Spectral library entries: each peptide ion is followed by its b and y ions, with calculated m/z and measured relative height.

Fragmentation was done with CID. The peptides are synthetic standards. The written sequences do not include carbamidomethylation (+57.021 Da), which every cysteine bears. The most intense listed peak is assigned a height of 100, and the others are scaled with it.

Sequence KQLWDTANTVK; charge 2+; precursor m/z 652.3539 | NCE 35
• mz=1047.547; ab=100; assignment=y9
• mz=633.357; ab=84; assignment=y6
• mz=934.463; ab=73; assignment=y8
• mz=579.301; ab=62; assignment=b10 2+
• mz=1175.605; ab=54; assignment=y10
• mz=748.384; ab=53; assignment=y7
• mz=1157.595; ab=39; assignment=b10
• mz=529.767; ab=35; assignment=b9 2+
• mz=588.306; ab=32; assignment=y10 2+
• mz=671.351; ab=30; assignment=b5
• mz=556.324; ab=23; assignment=b4
• mz=370.245; ab=16; assignment=b3
• mz=1058.526; ab=14; assignment=b9
• mz=843.436; ab=13; assignment=b7
• mz=532.309; ab=12; assignment=y5
• mz=461.272; ab=11; assignment=y4
• mz=467.735; ab=11; assignment=y8 2+
• mz=772.399; ab=9; assignment=b6
• mz=957.479; ab=9; assignment=b8
• mz=347.229; ab=8; assignment=y3
• mz=524.277; ab=8; assignment=y9 2+
• mz=246.181; ab=7; assignment=y2
• mz=479.243; ab=7; assignment=b8 2+
• mz=257.161; ab=6; assignment=b2
• mz=386.703; ab=4; assignment=b6 2+
• mz=422.222; ab=4; assignment=b7 2+
• mz=317.182; ab=3; assignment=y6 2+
• mz=336.179; ab=3; assignment=b5 2+
• mz=374.695; ab=1; assignment=y7 2+

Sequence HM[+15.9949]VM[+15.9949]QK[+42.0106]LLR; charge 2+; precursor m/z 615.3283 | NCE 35
• mz=945.555; ab=100; assignment=y7
• mz=546.799; ab=98; assignment=y8 2+
• mz=846.487; ab=75; assignment=y6
• mz=571.393; ab=62; assignment=y4
• mz=285.102; ab=38; assignment=b2
• mz=1092.590; ab=31; assignment=y8
• mz=473.281; ab=29; assignment=y7 2+
• mz=401.287; ab=24; assignment=y3
• mz=699.451; ab=24; assignment=y5
• mz=1055.538; ab=23; assignment=b8
• mz=528.272; ab=22; assignment=b8 2+
• mz=288.203; ab=20; assignment=y2
• mz=423.747; ab=19; assignment=y6 2+
• mz=286.200; ab=14; assignment=y4 2+
• mz=384.170; ab=14; assignment=b3
• mz=659.264; ab=14; assignment=b5
• mz=415.188; ab=13; assignment=b6 2+
• mz=471.730; ab=13; assignment=b7 2+
• mz=531.205; ab=13; assignment=b4
• mz=829.370; ab=12; assignment=b6
• mz=942.454; ab=8; assignment=b7
• mz=175.119; ab=6; assignment=y1
• mz=330.136; ab=6; assignment=b5 2+
• mz=350.229; ab=2; assignment=y5 2+

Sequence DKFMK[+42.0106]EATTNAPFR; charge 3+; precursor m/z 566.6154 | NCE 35
• mz=547.763; ab=100; assignment=b9 2+
• mz=640.303; ab=87; assignment=b11 2+
• mz=604.320; ab=78; assignment=y5
• mz=419.240; ab=65; assignment=y3
• mz=490.277; ab=42; assignment=y4
• mz=705.368; ab=39; assignment=y6
• mz=497.239; ab=30; assignment=b8 2+
• mz=446.715; ab=29; assignment=b7 2+
• mz=806.416; ab=24; assignment=y7
• mz=692.344; ab=21; assignment=b5
• mz=821.386; ab=20; assignment=b6
• mz=522.238; ab=12; assignment=b4
• mz=353.188; ab=11; assignment=y6 2+
• mz=403.711; ab=10; assignment=y7 2+
• mz=503.751; ab=10; assignment=y9 2+
• mz=892.423; ab=10; assignment=b7
• mz=439.230; ab=8; assignment=y8 2+
• mz=654.324; ab=8; assignment=y11 2+
• mz=688.829; ab=8; assignment=b12 2+
• mz=727.858; ab=8; assignment=y12 2+
• mz=588.804; ab=7; assignment=y10 2+
• mz=993.471; ab=7; assignment=b8
• mz=244.129; ab=6; assignment=b2
• mz=411.197; ab=6; assignment=b6 2+
• mz=791.906; ab=6; assignment=y13 2+
• mz=1094.519; ab=5; assignment=b9
• mz=302.664; ab=4; assignment=y5 2+
• mz=322.187; ab=4; assignment=y2
• mz=762.364; ab=4; assignment=b13 2+
• mz=210.124; ab=3; assignment=y3 2+
• mz=175.119; ab=2; assignment=y1
• mz=346.675; ab=1; assignment=b5 2+
• mz=391.198; ab=1; assignment=b3
• mz=877.453; ab=1; assignment=y8

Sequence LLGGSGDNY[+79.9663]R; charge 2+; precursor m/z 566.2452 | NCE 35
• mz=905.315; ab=100; assignment=y8
• mz=453.161; ab=36; assignment=y8 2+
• mz=509.703; ab=22; assignment=y9 2+
• mz=704.240; ab=20; assignment=y5
• mz=227.175; ab=15; assignment=b2
• mz=848.293; ab=11; assignment=y7
• mz=791.272; ab=10; assignment=y6
• mz=532.192; ab=7; assignment=y3
• mz=428.250; ab=4; assignment=b5
• mz=647.219; ab=4; assignment=y4
• mz=284.197; ab=3; assignment=b3
• mz=341.218; ab=3; assignment=b4
• mz=396.140; ab=3; assignment=y6 2+
• mz=600.299; ab=3; assignment=b7
• mz=418.149; ab=2; assignment=y2
• mz=1018.399; ab=2; assignment=y9
• mz=175.119; ab=1; assignment=y1
• mz=352.624; ab=1; assignment=y5 2+
• mz=424.650; ab=1; assignment=y7 2+
• mz=485.272; ab=1; assignment=b6
• mz=957.371; ab=1; assignment=b9

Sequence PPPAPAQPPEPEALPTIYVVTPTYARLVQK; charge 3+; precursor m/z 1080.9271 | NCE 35
• mz=1392.716; ab=100; assignment=b14
• mz=1017.093; ab=68; assignment=y18 2+
• mz=1291.715; ab=66; assignment=y23 2+
• mz=1275.742; ab=63; assignment=y11
• mz=1176.674; ab=54; assignment=y10
• mz=659.351; ab=41; assignment=b7
• mz=1439.789; ab=36; assignment=y26 2+
• mz=1374.810; ab=32; assignment=y12
• mz=982.499; ab=30; assignment=b10
• mz=1537.874; ab=30; assignment=y13
• mz=1279.632; ab=27; assignment=b13
• mz=1483.805; ab=27; assignment=b28 2+
• mz=925.033; ab=25; assignment=y16 2+
• mz=1130.141; ab=24; assignment=y20 2+
• mz=1208.595; ab=24; assignment=b12
• mz=981.575; ab=20; assignment=y17 2+
• mz=1547.834; ab=20; assignment=b29 2+
• mz=1523.834; ab=19; assignment=y28 2+
• mz=1703.900; ab=17; assignment=b17
• mz=978.573; ab=15; assignment=y8
• mz=1434.271; ab=12; assignment=b27 2+
• mz=1849.058; ab=12; assignment=y16
• mz=756.404; ab=11; assignment=b8
• mz=877.525; ab=11; assignment=y7
• mz=357.735; ab=10; assignment=y6 2+
• mz=853.457; ab=10; assignment=b9
• mz=1243.189; ab=10; assignment=y22 2+
• mz=363.203; ab=9; assignment=b4
• mz=769.440; ab=9; assignment=y13 2+
• mz=1355.744; ab=9; assignment=y24 2+
• mz=588.840; ab=7; assignment=y10 2+
• mz=1572.361; ab=7; assignment=y29 2+
• mz=1590.816; ab=7; assignment=b16
• mz=460.255; ab=6; assignment=b5
• mz=538.317; ab=6; assignment=y9 2+
• mz=687.909; ab=6; assignment=y12 2+
• mz=714.462; ab=6; assignment=y6
• mz=1075.626; ab=6; assignment=y9
• mz=1489.769; ab=6; assignment=b15
• mz=374.240; ab=5; assignment=y3
• mz=638.375; ab=5; assignment=y11 2+
• mz=1650.958; ab=5; assignment=y14
• mz=1866.964; ab=5; assignment=b18
• mz=439.266; ab=4; assignment=y7 2+
• mz=531.293; ab=4; assignment=b6
• mz=825.983; ab=4; assignment=y14 2+
• mz=876.506; ab=4; assignment=y15 2+
• mz=1194.662; ab=4; assignment=y21 2+
• mz=322.216; ab=2; assignment=y5 2+
• mz=487.324; ab=2; assignment=y4
• mz=1377.729; ab=2; assignment=b26 2+
• mz=1752.005; ab=1; assignment=y15
• mz=1966.032; ab=1; assignment=b19

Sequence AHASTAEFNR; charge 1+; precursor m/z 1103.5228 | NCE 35
• mz=929.411; ab=100; assignment=b9
• mz=815.368; ab=81; assignment=b8
• mz=668.300; ab=69; assignment=b7
• mz=436.230; ab=54; assignment=y3
• mz=539.257; ab=29; assignment=b6
• mz=895.427; ab=28; assignment=y8
• mz=824.390; ab=27; assignment=y7
• mz=737.358; ab=16; assignment=y6
• mz=636.310; ab=11; assignment=y5
• mz=565.273; ab=10; assignment=y4
• mz=367.172; ab=6; assignment=b4
• mz=468.220; ab=6; assignment=b5
• mz=1032.486; ab=6; assignment=y9

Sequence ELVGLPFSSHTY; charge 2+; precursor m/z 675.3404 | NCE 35
• mz=838.373; ab=100; assignment=y7
• mz=512.308; ab=20; assignment=b5
• mz=1008.479; ab=18; assignment=y9
• mz=554.277; ab=15; assignment=y10 2+
• mz=594.252; ab=5; assignment=y5
• mz=1107.547; ab=5; assignment=y10
• mz=243.134; ab=4; assignment=b2
• mz=420.188; ab=4; assignment=y3
• mz=399.224; ab=3; assignment=b4
• mz=951.457; ab=3; assignment=y8
• mz=342.202; ab=2; assignment=b3
• mz=507.220; ab=2; assignment=y4
• mz=584.803; ab=2; assignment=b11 2+
• mz=741.320; ab=2; assignment=y6

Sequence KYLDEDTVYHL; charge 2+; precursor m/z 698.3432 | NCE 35
• mz=632.796; ab=100; assignment=b10 2+
• mz=1127.526; ab=55; assignment=b9
• mz=1267.584; ab=27; assignment=y10
• mz=1104.521; ab=22; assignment=y9
• mz=876.410; ab=20; assignment=y7
• mz=964.462; ab=20; assignment=b8
• mz=520.277; ab=19; assignment=b4
• mz=991.437; ab=19; assignment=y8
• mz=269.161; ab=18; assignment=y2
• mz=764.346; ab=15; assignment=b6
• mz=432.224; ab=14; assignment=y3
• mz=747.367; ab=9; assignment=y6
• mz=292.166; ab=5; assignment=b2
• mz=649.319; ab=5; assignment=b5
• mz=405.250; ab=4; assignment=b3
• mz=634.296; ab=4; assignment=y10 2+
• mz=531.293; ab=3; assignment=y4
• mz=865.394; ab=3; assignment=b7
• mz=433.201; ab=2; assignment=b7 2+

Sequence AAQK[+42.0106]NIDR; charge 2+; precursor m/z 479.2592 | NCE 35
• mz=408.222; ab=100; assignment=y6 2+
• mz=687.378; ab=34; assignment=y5
• mz=517.273; ab=32; assignment=y4
• mz=290.146; ab=23; assignment=y2
• mz=441.246; ab=19; assignment=b4
• mz=443.741; ab=18; assignment=y7 2+
• mz=815.437; ab=13; assignment=y6
• mz=668.373; ab=9; assignment=b6
• mz=783.400; ab=9; assignment=b7
• mz=175.119; ab=8; assignment=y1
• mz=403.230; ab=8; assignment=y3
• mz=271.140; ab=6; assignment=b3
• mz=555.289; ab=5; assignment=b5
• mz=143.081; ab=3; assignment=b2
• mz=344.193; ab=1; assignment=y5 2+
• mz=392.203; ab=1; assignment=b7 2+

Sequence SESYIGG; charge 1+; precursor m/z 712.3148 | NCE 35
• mz=580.261; ab=100; assignment=b5
• mz=637.283; ab=24; assignment=b6
• mz=467.177; ab=16; assignment=b4
• mz=496.240; ab=9; assignment=y5
• mz=304.114; ab=3; assignment=b3
• mz=409.208; ab=3; assignment=y4
• mz=217.082; ab=2; assignment=b2
• mz=246.145; ab=1; assignment=y3

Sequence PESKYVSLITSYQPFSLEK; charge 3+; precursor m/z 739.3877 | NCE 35
• mz=720.393; ab=100; assignment=y6
• mz=848.451; ab=41; assignment=y7
• mz=1011.515; ab=34; assignment=y8
• mz=1199.594; ab=30; assignment=y10
• mz=1098.547; ab=26; assignment=y9
• mz=1017.562; ab=23; assignment=b9
• mz=904.477; ab=15; assignment=b8
• mz=509.284; ab=14; assignment=b9 2+
• mz=559.808; ab=14; assignment=b10 2+
• mz=748.885; ab=14; assignment=b13 2+
• mz=1035.525; ab=13; assignment=b18 2+
• mz=704.361; ab=10; assignment=b6
• mz=600.301; ab=9; assignment=y10 2+
• mz=476.271; ab=8; assignment=y4
• mz=603.324; ab=7; assignment=b11 2+
• mz=995.530; ab=7; assignment=y17 2+
• mz=1118.609; ab=7; assignment=b10
• mz=452.742; ab=6; assignment=b8 2+
• mz=506.261; ab=6; assignment=y8 2+
• mz=684.856; ab=6; assignment=b12 2+
• mz=791.393; ab=6; assignment=b7
• mz=442.230; ab=5; assignment=b4
• mz=605.293; ab=5; assignment=b5
• mz=389.239; ab=4; assignment=y3
• mz=914.462; ab=4; assignment=b16 2+
• mz=1205.641; ab=4; assignment=b11
• mz=360.700; ab=3; assignment=y6 2+
• mz=424.729; ab=3; assignment=y7 2+
• mz=549.777; ab=3; assignment=y9 2+
• mz=623.340; ab=3; assignment=y5
• mz=656.843; ab=3; assignment=y11 2+
• mz=870.946; ab=3; assignment=b15 2+
• mz=1368.705; ab=3; assignment=b12
• mz=227.103; ab=2; assignment=b2
• mz=276.155; ab=2; assignment=y2
• mz=314.135; ab=2; assignment=b3
• mz=713.385; ab=2; assignment=y12 2+
• mz=806.435; ab=2; assignment=y14 2+
• mz=887.967; ab=2; assignment=y15 2+
• mz=971.004; ab=2; assignment=b17 2+
• mz=1312.678; ab=2; assignment=y11
• mz=756.901; ab=1; assignment=y13 2+
• mz=797.412; ab=1; assignment=b14 2+
• mz=1060.052; ab=1; assignment=y18 2+